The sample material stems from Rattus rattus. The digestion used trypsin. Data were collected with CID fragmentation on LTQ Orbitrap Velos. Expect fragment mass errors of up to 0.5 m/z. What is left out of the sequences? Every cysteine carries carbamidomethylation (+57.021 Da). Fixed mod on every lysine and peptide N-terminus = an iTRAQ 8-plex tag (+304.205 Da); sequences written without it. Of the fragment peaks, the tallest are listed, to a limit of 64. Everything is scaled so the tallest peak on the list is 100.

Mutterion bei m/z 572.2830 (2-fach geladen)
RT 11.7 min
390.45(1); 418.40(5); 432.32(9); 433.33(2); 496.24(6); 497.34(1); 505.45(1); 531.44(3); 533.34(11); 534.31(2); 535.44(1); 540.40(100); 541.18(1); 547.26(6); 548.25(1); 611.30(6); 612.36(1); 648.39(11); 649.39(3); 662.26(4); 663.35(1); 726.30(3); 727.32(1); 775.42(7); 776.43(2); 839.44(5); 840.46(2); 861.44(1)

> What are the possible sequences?
IDDM[Oxidation]SSR (prob. 98%)

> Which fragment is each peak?
496.24 -> y4; 611.30 -> y5; 726.30 -> y6; 418.40 -> b1; 533.34 -> b2; 648.39 -> b3; 497.34 -> y4 13C; 534.31 -> b2 13C; 612.36 -> y5 13C; 649.39 -> b3 13C; 727.32 -> y6 13C

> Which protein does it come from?
Heat shock factor-binding protein 1 (Hsbp1, Q8K3X8, Rattus norvegicus), residues 38 to 44.

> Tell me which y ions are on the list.
y4, y5 and y6.